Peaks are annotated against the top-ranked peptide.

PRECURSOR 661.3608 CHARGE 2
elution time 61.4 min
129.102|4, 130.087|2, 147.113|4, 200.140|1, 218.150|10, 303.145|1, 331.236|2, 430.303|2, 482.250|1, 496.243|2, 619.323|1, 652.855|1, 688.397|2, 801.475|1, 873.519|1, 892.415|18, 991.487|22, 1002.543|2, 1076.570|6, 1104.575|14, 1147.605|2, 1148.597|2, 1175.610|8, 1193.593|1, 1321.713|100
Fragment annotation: y1 +K at 147.113; y2 +A at 218.150; y3 +I at 331.236; y4 +V at 430.303; y10 at 1002.543; b5 at 619.323; b8 +TGD at 892.415; b9 +V at 991.487; b9^2 at 496.243; b10 +I at 1104.575; b11 +A at 1175.610; y1-18 at 129.102; y1-17 at 130.087; y2-18 at 200.140; b2-17 at 303.145; a10 at 1076.570; p-17^2 at 652.855; p at 1321.713
Sequence: YRLGETGDVIAK (0.99)
Molecular formula: C58H96N16O19
Calculated mass: 1320.7038 Da
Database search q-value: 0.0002
Order not shown by the fragments: Y1-R2, L3-E5, T6-D8

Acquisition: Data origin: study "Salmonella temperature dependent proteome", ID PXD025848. The sample derives from Salmonella enterica subsp. enterica serovar Typhimurium str. 14028S. Sample details: strain: 14028s (NCTC 12023); genotype: wild type; material: whole cell lysate; treatment: growth temperature 20 °C; medium: LB medium. For digestion, trypsin was used. The instrument was Q Exactive.